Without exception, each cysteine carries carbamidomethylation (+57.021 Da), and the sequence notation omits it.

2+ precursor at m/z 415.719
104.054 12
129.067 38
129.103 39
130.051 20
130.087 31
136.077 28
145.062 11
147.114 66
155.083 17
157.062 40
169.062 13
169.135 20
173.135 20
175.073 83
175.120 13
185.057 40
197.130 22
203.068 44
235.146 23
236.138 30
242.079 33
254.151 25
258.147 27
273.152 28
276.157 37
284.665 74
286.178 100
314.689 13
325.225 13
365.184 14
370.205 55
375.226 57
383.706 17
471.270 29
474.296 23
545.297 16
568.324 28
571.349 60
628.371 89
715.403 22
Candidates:
#1 DGLPATEK: 0.98
PTMs: none | Formula: C35H59N9O14 | Calculated monoisotopic mass: 829.4181 Da | Share of listed intensity explained: 21% | Backbone bonds with an ion: 4 of 7 | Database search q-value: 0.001 | Protein: Vascular endothelial growth factor receptor 1 (FLT1, P17948) | Protein's organism: Homo sapiens | Precursor neutral mass: 829.423 Da
Fragment assignments: 129.103: y1-18; 130.087: y1-17; 145.062: a2; 147.114: y1; 258.147: a3; 273.152: y5^2; 276.157: y2; 365.184: b4-18; 545.297: y5; 715.403: y7

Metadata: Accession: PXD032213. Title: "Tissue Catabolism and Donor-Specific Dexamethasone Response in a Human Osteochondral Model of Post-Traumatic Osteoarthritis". The analysed material came from Homo sapiens. Sample conditions: material: explant culture medium; clinical group: normal (Collins grade 0-1); treatment: mechanical injury + TNF-alpha/IL-6/sIL-6R; dose: 60% strain impact; 25 ng/mL TNF-alpha + 50 ng/mL IL-6 + 250 ng/mL sIL-6R; time: pooled medium days 3-21; medium: low-glucose phenol red-free DMEM. Proteins were subjected to digestion with trypsin. Mass spectrometer Q Exactive HF-X, fragmentation HCD.